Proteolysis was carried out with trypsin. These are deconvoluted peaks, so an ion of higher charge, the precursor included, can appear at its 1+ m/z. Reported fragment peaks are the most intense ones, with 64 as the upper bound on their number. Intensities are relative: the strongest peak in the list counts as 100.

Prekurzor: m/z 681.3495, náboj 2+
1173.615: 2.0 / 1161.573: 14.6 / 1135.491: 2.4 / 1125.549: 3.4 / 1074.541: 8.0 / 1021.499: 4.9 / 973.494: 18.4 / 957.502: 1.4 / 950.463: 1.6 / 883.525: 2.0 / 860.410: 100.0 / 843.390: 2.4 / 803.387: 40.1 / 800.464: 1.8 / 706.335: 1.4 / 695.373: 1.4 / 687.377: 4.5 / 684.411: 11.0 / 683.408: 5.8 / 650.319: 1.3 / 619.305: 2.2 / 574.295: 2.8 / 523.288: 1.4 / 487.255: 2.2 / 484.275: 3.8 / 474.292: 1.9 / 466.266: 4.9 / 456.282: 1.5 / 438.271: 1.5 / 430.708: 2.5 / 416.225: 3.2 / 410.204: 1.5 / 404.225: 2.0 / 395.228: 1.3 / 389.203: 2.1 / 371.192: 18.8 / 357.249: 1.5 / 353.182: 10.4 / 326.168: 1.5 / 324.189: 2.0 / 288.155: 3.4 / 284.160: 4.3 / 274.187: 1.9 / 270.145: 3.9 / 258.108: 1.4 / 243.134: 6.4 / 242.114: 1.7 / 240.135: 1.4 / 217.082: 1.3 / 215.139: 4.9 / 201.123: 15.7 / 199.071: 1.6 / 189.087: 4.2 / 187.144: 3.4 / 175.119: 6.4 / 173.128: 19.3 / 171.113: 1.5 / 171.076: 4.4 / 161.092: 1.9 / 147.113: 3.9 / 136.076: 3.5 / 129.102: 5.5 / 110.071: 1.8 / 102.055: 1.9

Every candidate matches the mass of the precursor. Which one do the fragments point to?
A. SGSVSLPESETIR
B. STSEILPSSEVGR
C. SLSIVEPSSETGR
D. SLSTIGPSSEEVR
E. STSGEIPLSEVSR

Candidate D. b and y ions that find a matching peak: 1 for A, 3 for B, 5 for C, 14 for D and 3 for E.

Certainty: very high
Peak labels:
y1 +R: 175.119
y2 +V: 274.187
y5 +SEE: 619.305
y6 +S: 706.335
y7 +P: 803.387
y8 +G: 860.410
y8^2+: 430.708
y9 +I: 973.494
y9^2+: 487.255
y10 +T: 1074.541
y11 +S: 1161.573
b2 +SL: 201.123
b3 +S: 288.155
b4 +T: 389.203
y8-NH3: 843.390
b3-H2O: 270.145
b4-H2O: 371.192
b5-H2O: 484.275
a2: 173.128
ST-CO internal: 161.092
ST-H2O internal: 171.076
IG internal: 171.113
TI-CO internal: 187.144
ST internal: 189.087
SE-H2O internal: 199.071
TI internal: 215.139
SE internal: 217.082
GPS internal: 242.114
E immonium: 102.055